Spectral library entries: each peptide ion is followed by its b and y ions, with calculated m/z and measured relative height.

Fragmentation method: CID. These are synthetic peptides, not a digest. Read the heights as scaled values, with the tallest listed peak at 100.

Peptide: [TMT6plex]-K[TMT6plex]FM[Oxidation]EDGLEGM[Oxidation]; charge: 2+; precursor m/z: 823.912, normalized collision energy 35
(352.117; 2) y_3
(522.223; 13) y_5
(563.304; 100) b_5 2+
(587.428; 8) b_1
(591.815; 7) b_6 2+
(637.250; 3) y_6
(648.357; 32) b_7 2+
(712.878; 82) b_8 2+
(734.497; 15) b_2
(741.389; 45) b_9 2+
(766.292; 6) y_7
(881.532; 3) b_3
(913.328; 1) y_8
(1010.575; 3) b_4
(1060.396; 3) y_9
(1125.601; 22) b_5
(1182.623; 2) b_6
(1295.707; 7) b_7
(1424.750; 2) b_8

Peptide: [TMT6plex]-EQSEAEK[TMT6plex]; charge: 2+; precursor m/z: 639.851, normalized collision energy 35
(359.213; 59) b_1
(376.276; 85) y_1
(460.748; 5) y_6 2+
(487.271; 47) b_2
(505.318; 28) y_2
(574.303; 28) b_3
(576.355; 98) y_3
(703.346; 67) b_4
(705.398; 36) y_4
(774.383; 28) b_5
(792.430; 58) y_5
(903.426; 100) b_6
(920.489; 54) y_6

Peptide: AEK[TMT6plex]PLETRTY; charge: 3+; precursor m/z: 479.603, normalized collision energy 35
(182.081; 1) y_1
(201.087; 3) b_2
(279.676; 9) b_3 2+
(384.744; 12) b_5 2+
(439.230; 1) y_3
(440.232; 100) y_7 2+
(449.266; 13) b_6 2+
(499.790; 2) b_7 2+
(540.278; 7) y_4
(558.345; 38) b_3
(577.840; 2) b_8 2+
(618.861; 13) y_8 2+
(628.364; 6) b_9 2+
(669.320; 11) y_5
(782.404; 2) y_6
(879.457; 5) y_7